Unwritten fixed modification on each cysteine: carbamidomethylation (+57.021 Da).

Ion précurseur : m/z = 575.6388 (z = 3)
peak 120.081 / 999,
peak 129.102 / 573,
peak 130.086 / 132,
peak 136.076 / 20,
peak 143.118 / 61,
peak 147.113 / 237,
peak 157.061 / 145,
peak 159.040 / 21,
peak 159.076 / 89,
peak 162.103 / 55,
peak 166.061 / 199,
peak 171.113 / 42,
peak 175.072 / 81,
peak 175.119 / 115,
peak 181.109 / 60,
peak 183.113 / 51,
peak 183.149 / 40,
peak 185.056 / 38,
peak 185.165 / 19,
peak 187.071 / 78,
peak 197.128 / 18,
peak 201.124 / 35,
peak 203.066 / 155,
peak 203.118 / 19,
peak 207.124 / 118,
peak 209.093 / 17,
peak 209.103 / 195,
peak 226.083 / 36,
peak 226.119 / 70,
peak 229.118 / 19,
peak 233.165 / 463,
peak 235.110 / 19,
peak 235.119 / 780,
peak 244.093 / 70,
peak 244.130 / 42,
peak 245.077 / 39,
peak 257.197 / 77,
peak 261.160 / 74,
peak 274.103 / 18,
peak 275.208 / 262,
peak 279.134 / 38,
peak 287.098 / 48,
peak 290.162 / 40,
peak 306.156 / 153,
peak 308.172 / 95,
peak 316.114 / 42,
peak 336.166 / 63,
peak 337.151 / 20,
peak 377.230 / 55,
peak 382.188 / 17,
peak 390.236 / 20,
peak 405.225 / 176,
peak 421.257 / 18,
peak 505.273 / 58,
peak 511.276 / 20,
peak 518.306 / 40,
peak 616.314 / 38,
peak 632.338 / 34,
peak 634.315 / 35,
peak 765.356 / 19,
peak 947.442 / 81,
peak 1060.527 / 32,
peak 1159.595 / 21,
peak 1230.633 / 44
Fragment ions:
  120.08 immonium F
  129.10 y1-H2O
  130.09 y1-NH3
  147.11 y1
  233.17 a2
  257.20 y2-H2O
  261.16 b2
  275.21 y2
  306.16 int(PHA)
  308.17 int(HAV)
  316.11 int(GEE)
  382.19 int(FPH)
  390.24 y3
  405.23 int(PHAV)
  421.26 int(HAVI)
  518.31 int(PHAVI)
  632.34 y5
  947.44 y8
  1060.53 y9
  1159.60 y10
  1230.63 y11
Likeliest peptide: IFPHAVIGEENQDKK - 0.99
Modified residues: none
Elemental formula: C77H121N21O24
Calculated mass: 1723.8893 Da
Precursor error: +3.0 ppm
Measured neutral mass: 1723.895 Da
Order not fixed by the main ion series: I1-F2, P3-H4, G8-E10, N11-Q12

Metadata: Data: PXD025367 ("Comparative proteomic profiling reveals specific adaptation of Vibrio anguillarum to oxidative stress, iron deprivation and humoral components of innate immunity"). Derived from Vibrio anguillarum. Digestion enzyme: trypsin. Acquisition details: instrument Q Exactive, fragmentation HCD.